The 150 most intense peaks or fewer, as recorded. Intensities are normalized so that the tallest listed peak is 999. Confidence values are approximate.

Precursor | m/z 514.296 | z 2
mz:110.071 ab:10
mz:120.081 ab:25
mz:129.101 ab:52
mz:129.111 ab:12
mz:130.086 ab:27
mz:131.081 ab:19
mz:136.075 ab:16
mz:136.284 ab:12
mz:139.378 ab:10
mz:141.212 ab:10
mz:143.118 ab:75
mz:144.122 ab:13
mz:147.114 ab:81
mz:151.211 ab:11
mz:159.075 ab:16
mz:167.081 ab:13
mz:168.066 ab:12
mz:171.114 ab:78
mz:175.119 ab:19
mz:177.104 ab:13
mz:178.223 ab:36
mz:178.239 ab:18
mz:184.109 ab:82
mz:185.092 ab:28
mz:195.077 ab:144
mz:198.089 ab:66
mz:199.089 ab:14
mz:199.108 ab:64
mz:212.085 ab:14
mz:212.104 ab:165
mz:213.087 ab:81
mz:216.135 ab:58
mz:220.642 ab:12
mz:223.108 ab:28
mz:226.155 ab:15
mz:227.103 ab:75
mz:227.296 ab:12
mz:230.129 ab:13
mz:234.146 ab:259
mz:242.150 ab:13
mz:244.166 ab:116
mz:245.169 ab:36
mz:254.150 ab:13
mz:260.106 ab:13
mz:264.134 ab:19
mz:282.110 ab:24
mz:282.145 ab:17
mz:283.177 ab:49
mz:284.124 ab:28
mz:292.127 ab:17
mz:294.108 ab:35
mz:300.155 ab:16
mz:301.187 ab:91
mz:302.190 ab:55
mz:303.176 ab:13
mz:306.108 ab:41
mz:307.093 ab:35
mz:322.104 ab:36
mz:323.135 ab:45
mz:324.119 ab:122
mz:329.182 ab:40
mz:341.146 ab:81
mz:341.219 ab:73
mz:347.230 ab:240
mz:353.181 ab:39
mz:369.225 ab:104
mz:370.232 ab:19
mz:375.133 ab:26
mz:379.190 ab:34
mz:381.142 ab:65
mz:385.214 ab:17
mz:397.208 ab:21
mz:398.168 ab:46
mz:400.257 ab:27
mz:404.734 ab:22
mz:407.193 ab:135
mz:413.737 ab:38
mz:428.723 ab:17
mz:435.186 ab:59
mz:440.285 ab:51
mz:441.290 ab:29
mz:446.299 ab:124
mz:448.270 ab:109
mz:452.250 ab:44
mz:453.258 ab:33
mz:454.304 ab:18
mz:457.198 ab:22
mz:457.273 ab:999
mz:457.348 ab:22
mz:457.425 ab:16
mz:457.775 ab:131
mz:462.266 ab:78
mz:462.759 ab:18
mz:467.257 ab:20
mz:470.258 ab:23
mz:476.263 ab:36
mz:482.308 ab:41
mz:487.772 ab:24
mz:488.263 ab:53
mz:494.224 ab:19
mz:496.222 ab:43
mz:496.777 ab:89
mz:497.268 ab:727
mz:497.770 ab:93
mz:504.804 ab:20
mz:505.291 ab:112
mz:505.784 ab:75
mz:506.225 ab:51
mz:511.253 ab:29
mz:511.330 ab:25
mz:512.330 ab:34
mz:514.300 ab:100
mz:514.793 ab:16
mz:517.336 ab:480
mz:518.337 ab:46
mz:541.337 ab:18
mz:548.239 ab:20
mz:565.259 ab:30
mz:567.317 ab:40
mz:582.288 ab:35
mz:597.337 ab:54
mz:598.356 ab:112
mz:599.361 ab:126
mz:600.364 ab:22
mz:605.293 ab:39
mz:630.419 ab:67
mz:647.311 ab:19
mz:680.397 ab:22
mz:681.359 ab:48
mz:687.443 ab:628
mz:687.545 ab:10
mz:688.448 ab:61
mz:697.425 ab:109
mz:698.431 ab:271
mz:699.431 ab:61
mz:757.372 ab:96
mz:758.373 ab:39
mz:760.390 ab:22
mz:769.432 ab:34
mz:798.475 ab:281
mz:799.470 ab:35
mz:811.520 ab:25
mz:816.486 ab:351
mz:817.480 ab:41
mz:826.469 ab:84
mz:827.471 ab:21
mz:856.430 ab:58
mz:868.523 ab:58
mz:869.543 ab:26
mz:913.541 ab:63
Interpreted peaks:
129.101 → y1-H2O
130.086 → y1-NH3
143.118 → internal-GI-CO
144.122 → internal-GI-CO isotope
147.114 → y1
171.114 → internal-GI
184.109 → a2
195.077 → b2-NH3
199.108 → internal-PE-CO
212.104 → b2
216.135 → y2-H2O
227.103 → internal-PE
234.146 → y2
242.150 → internal-GIA
282.145 → internal-EGI-H2O
284.124 → internal-PEG
300.155 → internal-EGI
323.135 → b3-H2O
324.119 → b3-NH3
341.146 → b3
341.219 → internal-GIAV
347.230 → y3
381.142 → b4-NH3
397.208 → internal-PEGI
398.168 → b4
446.299 → y4
448.270 → y9-H2O++
457.273 → y9++
457.775 → y9++ isotope
494.224 → b5-NH3
505.291 → prec-H2O++
505.784 → prec-NH3++
511.253 → b5
517.336 → y5
518.337 → y5 isotope
565.259 → b6-NH3
567.317 → internal-PEGIAV
582.288 → b6
630.419 → y6
681.359 → b7
687.443 → y7
688.448 → y7 isotope
798.475 → y8-H2O
816.486 → y8
913.541 → y9
Candidates:
1) NPEGIAVISK | 0.99
Molecular formula: C45H78N12O15 | Calculated mass: 1026.5710 Da | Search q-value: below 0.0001 | Measured neutral mass: 1026.577 Da
Apparently also in the isolation window: GTGIVSAPVPK [z=2] - y2 244.166, b4 329.182, y5 511.330, y6 598.356, y7 697.425

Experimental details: Enzyme used for proteolysis: trypsin. Instrument and fragmentation method: Orbitrap Fusion Lumos, HCD.